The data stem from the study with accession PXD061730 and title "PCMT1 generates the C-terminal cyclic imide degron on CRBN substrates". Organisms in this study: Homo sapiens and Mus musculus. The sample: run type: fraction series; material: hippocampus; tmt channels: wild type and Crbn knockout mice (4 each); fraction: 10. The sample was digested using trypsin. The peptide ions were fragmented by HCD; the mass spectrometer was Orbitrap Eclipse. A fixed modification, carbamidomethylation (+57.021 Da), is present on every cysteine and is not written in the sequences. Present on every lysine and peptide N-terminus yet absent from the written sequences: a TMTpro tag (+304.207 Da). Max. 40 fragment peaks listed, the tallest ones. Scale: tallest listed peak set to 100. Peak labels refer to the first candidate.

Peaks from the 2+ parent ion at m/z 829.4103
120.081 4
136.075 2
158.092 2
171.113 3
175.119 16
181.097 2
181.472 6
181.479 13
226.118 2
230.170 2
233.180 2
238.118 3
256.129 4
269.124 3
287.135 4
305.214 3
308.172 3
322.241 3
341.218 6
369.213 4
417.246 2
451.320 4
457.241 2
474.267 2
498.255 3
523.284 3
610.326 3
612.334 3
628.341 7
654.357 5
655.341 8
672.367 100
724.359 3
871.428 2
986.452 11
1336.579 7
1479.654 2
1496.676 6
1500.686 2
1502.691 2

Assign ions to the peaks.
[(120.081, "imm F"), (158.092, "y1-NH3"), (171.113, "int GL"), (175.119, "y1"), (238.118, "int PTG-H2O"), (256.129, "int PTG"), (287.135, "y2-NH3"), (305.214, "cleaved tag"), (369.213, "int PTGL"), (417.246, "y3"), (457.241, "y4-NH3"), (474.267, "y4"), (498.255, "int PTGLE"), (523.284, "b1"), (654.357, "y6-H2O"), (655.341, "y6-NH3"), (672.367, "y6"), (724.359, "b3"), (871.428, "b4"), (986.452, "b5")]

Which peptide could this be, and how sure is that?
#1 W(diox)SNFDPTGLER	90%

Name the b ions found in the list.
b1, b3, b4 and b5.